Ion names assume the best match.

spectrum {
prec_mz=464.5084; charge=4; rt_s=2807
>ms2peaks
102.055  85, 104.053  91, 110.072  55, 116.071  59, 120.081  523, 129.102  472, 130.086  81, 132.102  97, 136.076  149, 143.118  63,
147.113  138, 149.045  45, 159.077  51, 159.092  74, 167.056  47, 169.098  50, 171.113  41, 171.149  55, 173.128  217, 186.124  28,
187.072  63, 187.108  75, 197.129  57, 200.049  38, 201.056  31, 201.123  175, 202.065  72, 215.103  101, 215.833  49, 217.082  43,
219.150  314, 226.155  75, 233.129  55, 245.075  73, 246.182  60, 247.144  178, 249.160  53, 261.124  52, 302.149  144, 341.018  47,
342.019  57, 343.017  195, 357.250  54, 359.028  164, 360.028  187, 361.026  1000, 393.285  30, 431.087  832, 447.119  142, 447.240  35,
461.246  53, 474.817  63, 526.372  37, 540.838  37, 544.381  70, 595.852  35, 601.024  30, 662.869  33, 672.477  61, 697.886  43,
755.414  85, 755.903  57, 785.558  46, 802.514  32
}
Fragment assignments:
* 147.113 = y1
* 246.182 = y2
* 544.381 = y5
* 672.477 = y6
* 785.558 = y7
* 393.285 = y7 2+
* 474.817 = y8 2+
* 697.886 = y12 2+
* 247.144 = b2
* 129.102 = y1-H2O
* 130.086 = y1-NH3
* 595.852 = y10-H2O 2+
* 219.150 = a2
* 102.055 = immonium E
* 104.053 = immonium M
* 120.081 = immonium F
* 136.076 = immonium Y
Shortlist:
  FVVDADEMYLKGKLVK [0.99]
Error: +4.5 ppm
Explained intensity: 32%
Bonds covered: 8 of 15

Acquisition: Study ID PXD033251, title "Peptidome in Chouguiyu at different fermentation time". Taxonomy: Siniperca chuatsi. Fish homogenised in 0.01 M HCl, ethanol precipitation of protein, desalting, lyophilisation, Oasis HLB and MCX cleanup; Easy-nLC 1200 C18 90 min gradient, Q Exactive HF-X positive mode, m/z 350-1500, data-dependent top-20 MS/MS. Sample details: material: fermented fish (Chouguiyu); treatment: spontaneous fermentation; time: 8 days fermentation; extract: peptide extract (0.01 M HCl, ethanol deproteinised). No protease digestion was performed before the peptides were measured. Note that fragmentation was by HCD.